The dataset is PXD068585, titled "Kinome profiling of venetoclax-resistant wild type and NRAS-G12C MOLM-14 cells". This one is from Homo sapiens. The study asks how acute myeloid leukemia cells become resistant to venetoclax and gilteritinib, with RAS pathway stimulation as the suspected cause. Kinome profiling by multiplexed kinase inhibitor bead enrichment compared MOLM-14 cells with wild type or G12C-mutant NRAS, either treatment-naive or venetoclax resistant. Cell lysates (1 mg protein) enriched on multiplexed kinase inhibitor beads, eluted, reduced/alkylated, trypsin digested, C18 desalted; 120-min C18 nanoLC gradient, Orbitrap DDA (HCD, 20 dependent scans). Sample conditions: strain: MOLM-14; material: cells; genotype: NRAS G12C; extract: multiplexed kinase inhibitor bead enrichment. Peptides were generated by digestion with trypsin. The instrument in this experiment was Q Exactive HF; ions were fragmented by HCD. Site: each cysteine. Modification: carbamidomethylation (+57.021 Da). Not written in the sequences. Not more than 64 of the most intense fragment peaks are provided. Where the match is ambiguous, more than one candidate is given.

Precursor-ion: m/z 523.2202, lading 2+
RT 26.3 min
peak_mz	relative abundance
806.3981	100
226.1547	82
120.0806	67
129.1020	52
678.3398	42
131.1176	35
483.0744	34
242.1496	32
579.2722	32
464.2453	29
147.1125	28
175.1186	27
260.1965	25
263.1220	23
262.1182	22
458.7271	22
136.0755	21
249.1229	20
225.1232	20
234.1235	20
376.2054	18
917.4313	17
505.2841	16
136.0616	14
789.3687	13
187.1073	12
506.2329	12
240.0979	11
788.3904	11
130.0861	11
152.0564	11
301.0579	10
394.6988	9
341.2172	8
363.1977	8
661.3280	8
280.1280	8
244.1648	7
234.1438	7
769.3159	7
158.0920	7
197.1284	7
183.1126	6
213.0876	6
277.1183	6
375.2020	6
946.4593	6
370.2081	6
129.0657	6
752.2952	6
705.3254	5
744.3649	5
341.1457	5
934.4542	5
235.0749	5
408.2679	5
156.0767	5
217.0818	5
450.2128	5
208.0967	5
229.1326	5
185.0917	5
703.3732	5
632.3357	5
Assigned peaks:
y1	147.1125
y2	234.1438
y6	769.3159
b2	277.1183
y1-H2O	129.1020
y1-NH3	130.0861
y6-CH4SO	705.3254
y6-NH3	752.2952
a2	249.1229
imm(F)	120.0806
Likeliest peptide: FEQEM(+15.99)MSK
Posterior probability: 50%
Alternative assignments: FEQEMM(+15.99)SK [40%]
The site of the modification is ambiguous.
Taxon: Homo sapiens